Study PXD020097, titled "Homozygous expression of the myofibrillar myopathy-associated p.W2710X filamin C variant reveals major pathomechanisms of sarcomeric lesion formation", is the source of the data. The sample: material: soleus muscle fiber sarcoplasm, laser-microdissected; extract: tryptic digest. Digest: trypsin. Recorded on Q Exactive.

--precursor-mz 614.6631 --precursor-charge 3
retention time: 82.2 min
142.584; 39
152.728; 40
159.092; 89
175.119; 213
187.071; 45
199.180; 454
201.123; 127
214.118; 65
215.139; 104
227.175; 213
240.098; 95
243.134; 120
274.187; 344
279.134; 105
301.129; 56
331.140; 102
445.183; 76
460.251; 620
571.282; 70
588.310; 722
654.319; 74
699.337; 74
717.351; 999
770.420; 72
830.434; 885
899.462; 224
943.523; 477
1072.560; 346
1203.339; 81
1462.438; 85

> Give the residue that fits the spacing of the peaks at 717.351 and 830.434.
Peak-to-peak difference 113.083; matches leucine or isoleucine (L/I), residue mass 113.084.

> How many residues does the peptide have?
The peptide has 16 residues.

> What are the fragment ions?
{"175.119": "y_1 +R", "274.187": "y_2 +V", "460.251": "y_4 +GE", "588.310": "y_5 +Q", "717.351": "y_6 +E", "830.434": "y_7 +L", "943.523": "y_8 +I", "1072.560": "y_9 +E", "227.175": "b_2 +LI", "770.420": "b_7", "899.462": "b_8 +E", "571.282": "y_5-NH3", "699.337": "y_6-H2O", "654.319": "b_6-NH3", "199.180": "a_2", "187.071": "int(GE)", "201.123": "int(IS)", "214.118": "int(NV)", "215.139": "int(EI-CO)", "243.134": "int(EI)", "301.129": "int(WN)", "331.140": "int(SGW)", "445.183": "int(SGWN)", "159.092": "imm. W"}

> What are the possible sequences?
LISGWNVEILEQGEVR, confident, 99%